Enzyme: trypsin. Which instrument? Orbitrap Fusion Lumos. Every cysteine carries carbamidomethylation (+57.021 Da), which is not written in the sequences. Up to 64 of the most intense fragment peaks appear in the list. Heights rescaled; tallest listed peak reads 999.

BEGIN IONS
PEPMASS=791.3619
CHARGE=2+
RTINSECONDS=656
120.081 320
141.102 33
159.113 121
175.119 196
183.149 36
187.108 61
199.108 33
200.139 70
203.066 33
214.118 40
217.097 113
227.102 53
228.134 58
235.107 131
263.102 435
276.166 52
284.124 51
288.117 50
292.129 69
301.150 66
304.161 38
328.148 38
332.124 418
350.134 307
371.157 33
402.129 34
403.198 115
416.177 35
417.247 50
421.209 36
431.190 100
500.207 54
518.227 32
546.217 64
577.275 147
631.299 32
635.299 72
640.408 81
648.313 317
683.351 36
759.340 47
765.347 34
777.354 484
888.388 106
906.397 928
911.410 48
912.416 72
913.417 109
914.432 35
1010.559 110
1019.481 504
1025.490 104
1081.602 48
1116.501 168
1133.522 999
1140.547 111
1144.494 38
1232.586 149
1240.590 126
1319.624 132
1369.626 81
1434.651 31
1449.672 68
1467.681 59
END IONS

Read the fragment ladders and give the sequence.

A precursor at m/z 791.3619 with charge 2+ means a neutral mass of 1580.709 Da.

Here is the y series, read from the C-terminus and starting from water plus a proton (19.018):
y1 175.119: +156.101 = R
y2 304.161: +129.042 = E
y3 417.247: +113.086 = L/I
y4 577.275: +160.028 = C(+57.02)
y5 648.313: +71.038 = A
y6 777.354: +129.041 = E
y7 906.397: +129.043 = E
y8 1019.481: +113.084 = L/I
y9 1133.522: +114.041 = N
y10 1232.586: +99.064 = V
y11 1319.624: +87.038 = S
y12 1434.651: +115.027 = D
From the last y ion up to MH+: 147.07 = F

b ions read from the N-terminal end; the starting point is a proton (1.007):
b2 263.102: +262.095 = a gap that could be D + F, or M + M
b3 350.134: +87.032 = S

Peptide match FDSVNLEEACLER; calc. mass 1580.714 Da. The mass differences alone cannot distinguish L from I.

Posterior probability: 99%
Fragment ions:
120.081: F immonium
159.113: SV-CO internal
175.119: y1
187.108: SV internal
200.139: NL-CO internal
203.066: DS internal
214.118: VN internal
228.134: NL internal
235.107: a2
263.102: b2
301.150: SVN internal
304.161: y2
332.124: b3-H2O
350.134: b3
416.177: DSVN internal
417.247: y3
431.190: b4-H2O
546.217: b5-NH3
577.275: y4
648.313: y5
759.340: y6-H2O
777.354: y6
888.388: y7-H2O
906.397: y7
1019.481: y8
1116.501: y9-NH3
1133.522: y9
1232.586: y10
1319.624: y11
1434.651: y12